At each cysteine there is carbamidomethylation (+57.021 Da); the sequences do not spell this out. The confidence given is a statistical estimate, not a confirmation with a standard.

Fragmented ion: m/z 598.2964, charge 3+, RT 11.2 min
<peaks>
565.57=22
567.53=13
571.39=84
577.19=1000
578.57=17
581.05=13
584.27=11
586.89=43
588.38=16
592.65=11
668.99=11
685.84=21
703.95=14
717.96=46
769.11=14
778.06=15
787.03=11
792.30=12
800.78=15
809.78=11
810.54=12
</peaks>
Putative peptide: YHRRPGSM[Oxidation]GAASFPSR
How sure: 90%
Modified residues: oxidation on M8
Molecular formula: C76H117N27O22S
Calculated mass: 1791.8587 Da
Mass error: +4.8 ppm
Cleavages seen: 2 of 15
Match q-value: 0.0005
Source protein: Large ribosomal subunit protein uL3 (rplC, A0A2T5IPA3)
Residues: 139-154
Precursor neutral mass: 1791.867 Da
Residues whose order the peaks leave open: Y1-A10, A11-F13, P14-R16
Assignments: b10^2 (565.57); b13^2 (717.96)

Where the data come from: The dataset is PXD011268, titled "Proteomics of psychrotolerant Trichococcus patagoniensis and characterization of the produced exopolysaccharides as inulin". The sample analysed here came from Trichococcus patagoniensis. Recorded for this sample: strain: DSM 18806T; material: cells; treatment: growth at 30 °C; extract: French press lysate, in-gel tryptic digest; fraction: gel slice c. Digestion protease: trypsin. MS instrument: LTQ Orbitrap | fragmentation: CID. Expect fragment mass errors of up to 0.5 m/z.